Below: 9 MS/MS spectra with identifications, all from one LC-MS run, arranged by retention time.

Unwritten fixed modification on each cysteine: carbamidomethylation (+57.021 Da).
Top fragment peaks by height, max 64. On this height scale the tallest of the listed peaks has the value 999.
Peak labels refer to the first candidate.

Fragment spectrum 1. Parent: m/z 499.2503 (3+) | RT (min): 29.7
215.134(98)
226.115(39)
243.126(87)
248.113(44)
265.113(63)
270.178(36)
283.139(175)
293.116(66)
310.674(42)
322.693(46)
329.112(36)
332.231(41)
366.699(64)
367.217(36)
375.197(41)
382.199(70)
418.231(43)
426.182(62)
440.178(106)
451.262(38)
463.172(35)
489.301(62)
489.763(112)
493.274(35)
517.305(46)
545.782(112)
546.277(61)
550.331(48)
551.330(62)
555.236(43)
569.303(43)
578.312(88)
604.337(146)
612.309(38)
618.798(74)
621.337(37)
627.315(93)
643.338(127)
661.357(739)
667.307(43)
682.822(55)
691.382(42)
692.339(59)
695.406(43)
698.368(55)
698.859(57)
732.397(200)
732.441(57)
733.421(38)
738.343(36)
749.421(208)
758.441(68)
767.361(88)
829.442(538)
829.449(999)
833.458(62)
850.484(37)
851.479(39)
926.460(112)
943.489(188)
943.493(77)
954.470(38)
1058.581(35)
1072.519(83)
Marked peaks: y3 +KDR (418.23); y4 +V (517.31); y5 +S (604.34); y6 +G (661.36); y7 +A (732.40); y7^2 (366.70); y8 +P (829.45); y9 +N (943.49); y10^2 +F (545.78); y11^2 +Y (627.32); b5 (667.31); y6-H2O (643.34); y9-NH3 (926.46); y11-NH3^2 (618.80); y12-H2O^2 (682.82); a2 (215.13); internal-NPA (283.14); internal-EYF (440.18)
Sequence: LEYFNPAGSVKDR (secure)
Monoisotopic mass: 1494.7467 Da; Error: -11.8 ppm; Order not shown by the fragments: L1-E2, K11-R13

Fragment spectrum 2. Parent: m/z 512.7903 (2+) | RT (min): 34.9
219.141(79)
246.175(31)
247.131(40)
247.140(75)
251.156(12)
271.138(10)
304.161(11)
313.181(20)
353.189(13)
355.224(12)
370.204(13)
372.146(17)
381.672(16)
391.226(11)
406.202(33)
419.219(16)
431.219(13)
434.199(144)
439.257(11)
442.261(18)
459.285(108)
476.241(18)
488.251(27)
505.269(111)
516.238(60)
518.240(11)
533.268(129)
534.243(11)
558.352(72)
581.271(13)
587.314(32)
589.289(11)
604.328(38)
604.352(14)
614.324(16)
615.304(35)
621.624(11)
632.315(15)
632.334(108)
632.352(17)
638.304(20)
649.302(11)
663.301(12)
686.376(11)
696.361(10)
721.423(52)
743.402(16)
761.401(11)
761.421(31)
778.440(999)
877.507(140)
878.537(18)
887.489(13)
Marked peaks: y2 +VK (246.18); y4 +NV (459.29); y5 +V (558.35); y6 +Y (721.42); y7 +G (778.44); y8 +V (877.51); y8^2 (439.26); b2 +FV (247.14); b3 +G (304.16); y4-NH3 (442.26); y7-NH3 (761.42); b6-NH3 (663.30); b7-H2O (761.40); internal-VNV (313.18); internal-GYVN (434.20); internal-YVNV (476.24)
Sequence: FVGYVNVVK (secure)
Monoisotopic mass: 1023.5753 Da; Error: -9.0 ppm; Order not shown by the fragments: N6-V7, V8-K9

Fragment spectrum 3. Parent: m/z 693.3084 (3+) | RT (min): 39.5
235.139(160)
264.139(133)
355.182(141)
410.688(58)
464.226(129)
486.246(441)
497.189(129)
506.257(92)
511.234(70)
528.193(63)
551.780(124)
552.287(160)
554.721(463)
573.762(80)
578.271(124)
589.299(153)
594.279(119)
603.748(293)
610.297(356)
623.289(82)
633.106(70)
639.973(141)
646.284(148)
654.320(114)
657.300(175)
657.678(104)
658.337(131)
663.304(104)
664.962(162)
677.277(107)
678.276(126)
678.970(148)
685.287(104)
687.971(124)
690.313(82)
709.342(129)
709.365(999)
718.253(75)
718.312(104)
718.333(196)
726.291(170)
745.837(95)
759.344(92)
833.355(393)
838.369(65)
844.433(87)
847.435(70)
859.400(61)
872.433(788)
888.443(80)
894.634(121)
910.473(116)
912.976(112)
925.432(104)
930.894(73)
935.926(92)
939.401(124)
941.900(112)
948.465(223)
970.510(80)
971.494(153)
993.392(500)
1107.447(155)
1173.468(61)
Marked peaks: y6 (589.30); y7 +E (718.33); y8 +D (833.36); y9 +C (993.39); y10 +N (1107.45); y11^2 +V (603.75); y12^2 +Y (685.29); b5 (610.30); b6 +V (709.37); b6^2 (355.18); b7 +Y (872.43); b8 +V (971.49); b8^2 (486.25); b10^2 +NC (623.29); b16^2 (930.89); a7 (844.43)
Sequence: MHVELVYVNCDENADAAK (secure)
Monoisotopic mass: 2076.9245 Da; Error: -10.1 ppm; Order not shown by the fragments: M1-L5, N13-A16, A17-K18

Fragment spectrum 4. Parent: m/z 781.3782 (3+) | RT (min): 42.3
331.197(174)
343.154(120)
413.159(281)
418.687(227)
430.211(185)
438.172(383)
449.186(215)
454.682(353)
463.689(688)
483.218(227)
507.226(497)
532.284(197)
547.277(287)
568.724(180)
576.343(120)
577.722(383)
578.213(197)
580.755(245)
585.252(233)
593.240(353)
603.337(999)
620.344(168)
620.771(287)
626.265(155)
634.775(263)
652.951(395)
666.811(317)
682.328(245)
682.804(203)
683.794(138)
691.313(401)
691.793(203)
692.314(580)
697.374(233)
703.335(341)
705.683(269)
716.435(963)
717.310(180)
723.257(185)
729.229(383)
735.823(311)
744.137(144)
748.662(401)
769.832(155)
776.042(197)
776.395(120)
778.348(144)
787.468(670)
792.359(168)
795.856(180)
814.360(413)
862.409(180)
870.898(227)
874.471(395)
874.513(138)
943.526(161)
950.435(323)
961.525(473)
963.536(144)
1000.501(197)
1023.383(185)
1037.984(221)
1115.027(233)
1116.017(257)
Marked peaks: y6 (603.34); y7 +I (716.44); y8 +A (787.47); y9 +S (874.51); y10 +S (961.53); y20^2 (1000.50); y22^2 +DN (1115.03); b7 (792.36); b9 +GT (950.44); b12^2 +GCT (634.78); b13^2 +L (691.31); b15^2 +SS (778.35); y10-H2O (943.53); b12-NH3^2 (626.27); b13-NH3^2 (682.80); b15-NH3^2 (769.83)
Sequence: IDNPNTHGTGCTLSSAIASNLAK (probable)
Monoisotopic mass: 2341.1332 Da; Error: -8.7 ppm; Order not shown by the fragments: D2-N3, P4-H7, G8-T9, G10-T12, A18-K23

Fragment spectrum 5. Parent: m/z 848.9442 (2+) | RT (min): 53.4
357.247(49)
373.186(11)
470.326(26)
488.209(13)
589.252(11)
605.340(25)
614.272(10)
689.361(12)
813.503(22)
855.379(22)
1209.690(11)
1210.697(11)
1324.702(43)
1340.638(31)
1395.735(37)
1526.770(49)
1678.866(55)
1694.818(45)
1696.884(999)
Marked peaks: y3 +PIK (357.25); y4 +L (470.33); y7 +TIE (813.50); y11 (1209.69); y11^2 (605.34); y12 +D (1324.70); y13 +A (1395.74); y14 +M (1526.77); b4 (373.19); b5 +D (488.21); b6 +T (589.25); b12^2 (614.27); b13 +L (1340.64); y13-H2O^2 (689.36); p (1696.88); y11+i (1210.70)
Sequence: GLMADTTGHTIELPIK (probable)
Monoisotopic mass: 1695.8866 Da; Error: -7.5 ppm; Order not shown by the fragments: G1-L2, T7-H9, T10-E12, P14-K16

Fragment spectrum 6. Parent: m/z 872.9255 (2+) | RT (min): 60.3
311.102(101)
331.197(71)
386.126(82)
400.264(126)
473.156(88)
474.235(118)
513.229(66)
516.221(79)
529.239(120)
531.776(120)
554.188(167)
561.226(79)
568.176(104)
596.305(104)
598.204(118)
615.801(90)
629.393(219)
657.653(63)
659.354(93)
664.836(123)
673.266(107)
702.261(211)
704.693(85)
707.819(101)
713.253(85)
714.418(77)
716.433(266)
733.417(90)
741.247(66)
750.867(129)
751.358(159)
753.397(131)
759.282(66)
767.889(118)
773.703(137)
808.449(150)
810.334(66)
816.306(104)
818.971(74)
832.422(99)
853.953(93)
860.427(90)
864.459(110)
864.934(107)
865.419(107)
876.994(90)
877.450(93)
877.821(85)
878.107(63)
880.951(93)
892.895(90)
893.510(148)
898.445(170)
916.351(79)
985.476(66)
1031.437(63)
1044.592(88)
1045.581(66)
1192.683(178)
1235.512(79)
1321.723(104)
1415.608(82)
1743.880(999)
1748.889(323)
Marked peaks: y6 (629.39); y7 +S (716.43); y11 (1044.59); b2 +M[+15.9949]Y (311.10); b4 +NE (554.19); b8 (916.35); b6-NH3 (741.25)
Sequence: M[+15.9949]YNEFGGTLSNLALAK (probable)
Monoisotopic mass: 1743.8502 Da; Error: -7.9 ppm; Order not shown by the fragments: M1-Y2, N3-E4, G6-T8, N11-K16

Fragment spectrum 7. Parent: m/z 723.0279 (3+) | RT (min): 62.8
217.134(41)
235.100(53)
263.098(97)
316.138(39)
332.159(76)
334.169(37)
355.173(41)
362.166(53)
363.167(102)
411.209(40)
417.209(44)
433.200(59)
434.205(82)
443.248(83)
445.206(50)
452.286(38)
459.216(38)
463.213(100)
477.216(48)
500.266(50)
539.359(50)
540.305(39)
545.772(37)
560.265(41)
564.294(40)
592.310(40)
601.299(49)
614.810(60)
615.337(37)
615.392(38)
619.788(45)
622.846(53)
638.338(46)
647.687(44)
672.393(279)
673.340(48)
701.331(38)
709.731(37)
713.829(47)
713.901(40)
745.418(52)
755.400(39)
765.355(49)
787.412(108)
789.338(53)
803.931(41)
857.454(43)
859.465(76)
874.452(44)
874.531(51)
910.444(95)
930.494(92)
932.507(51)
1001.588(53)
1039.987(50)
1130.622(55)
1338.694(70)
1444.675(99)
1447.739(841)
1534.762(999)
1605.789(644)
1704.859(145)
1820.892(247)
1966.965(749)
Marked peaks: y8 (859.47); y9 +A (930.49); y10^2 +C (545.77); y14 (1534.76); y15 +A (1605.79); y16 +V (1704.86); y17^2 +D (910.44); y18 +F (1966.97); b4 (463.21); b4-H2O (445.21); internal-FD (263.10); internal-PAY (332.16); internal-VFD (362.17)
Sequence: TVFDVAPAYLCAADGAELRK (probable)
Monoisotopic mass: 2166.0779 Da; Error: -7.4 ppm; Order not shown by the fragments: T1-V2, P7-L10, A13-K20

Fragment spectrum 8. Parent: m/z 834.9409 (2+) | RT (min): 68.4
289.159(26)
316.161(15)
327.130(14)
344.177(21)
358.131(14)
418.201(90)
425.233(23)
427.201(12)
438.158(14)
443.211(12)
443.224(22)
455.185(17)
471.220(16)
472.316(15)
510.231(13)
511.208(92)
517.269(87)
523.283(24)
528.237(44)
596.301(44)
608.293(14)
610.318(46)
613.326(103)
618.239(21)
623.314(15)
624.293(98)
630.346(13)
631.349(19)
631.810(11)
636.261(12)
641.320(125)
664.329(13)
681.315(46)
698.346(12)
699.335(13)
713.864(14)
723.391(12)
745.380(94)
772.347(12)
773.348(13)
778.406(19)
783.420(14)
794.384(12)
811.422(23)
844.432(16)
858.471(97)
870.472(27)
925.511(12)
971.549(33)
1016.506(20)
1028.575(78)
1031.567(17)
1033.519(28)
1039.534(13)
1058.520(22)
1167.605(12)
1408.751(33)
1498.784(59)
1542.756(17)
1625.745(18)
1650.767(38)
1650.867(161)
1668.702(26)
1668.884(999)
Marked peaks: y2 +NR (289.16); y3 +E (418.20); y4 +V (517.27); y5 +I (630.35); y6 +D (745.38); y7 +I (858.47); y8 +I (971.55); y9 +G (1028.58); y14 (1498.78); y15^2 +G (778.41); b5 (471.22); b6 +G (528.24); b7 +I (641.32); b8 +G (698.35); b9 +I (811.42); b11 +ID (1039.53); y5-NH3 (613.33); b6-H2O (510.23); b6-NH3 (511.21); b7-H2O (623.31); b7-NH3 (624.29); b8-NH3 (681.32); b9-NH3 (794.38); a5 (443.22); p (1668.88); internal-GGEN (358.13)
Sequence: LGGENGIGIIDIVENR (secure)
Monoisotopic mass: 1667.8842 Da; Error: -10.2 ppm; Order not shown by the fragments: G3-N5, N15-R16

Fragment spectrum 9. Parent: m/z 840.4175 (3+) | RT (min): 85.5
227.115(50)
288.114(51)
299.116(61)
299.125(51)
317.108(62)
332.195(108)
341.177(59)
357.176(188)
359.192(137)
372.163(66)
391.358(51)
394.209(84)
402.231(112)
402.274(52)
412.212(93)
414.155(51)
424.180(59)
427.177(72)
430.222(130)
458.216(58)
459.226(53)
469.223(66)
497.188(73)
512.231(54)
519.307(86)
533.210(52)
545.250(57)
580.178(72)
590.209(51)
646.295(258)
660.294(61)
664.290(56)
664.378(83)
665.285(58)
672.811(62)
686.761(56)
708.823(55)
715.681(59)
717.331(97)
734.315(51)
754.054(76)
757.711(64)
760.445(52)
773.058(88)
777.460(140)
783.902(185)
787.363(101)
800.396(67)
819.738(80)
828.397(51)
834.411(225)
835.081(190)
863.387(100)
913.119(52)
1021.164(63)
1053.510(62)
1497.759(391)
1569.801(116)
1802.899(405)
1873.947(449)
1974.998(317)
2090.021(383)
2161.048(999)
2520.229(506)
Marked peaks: y3 +KVR (402.27); y5 +FD (664.38); y6 +I (777.46); y12 (1497.76); y15 +SFA (1802.90); y16 +A (1873.95); y17 +T (1975.00); y18 +D (2090.02); y19 +A (2161.05); b4 (359.19); b5 +A (430.22); b6 +D (545.25); b7 +T (646.30); b8 +A (717.33); y6-NH3 (760.45); b4-H2O (341.18); b5-H2O (412.21); a5 (402.23); p-H2O^3 (834.41); internal-GIAD (357.18); internal-PEAE (427.18)
Sequence: STGIADTASFAPEAEFFIFDKVR (probable)
Monoisotopic mass: 2518.2380 Da; Error: -2.9 ppm; Order not shown by the fragments: S1-I4, S9-A11, P12-F17, F19-D20, K21-R23

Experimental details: The protease used was trypsin.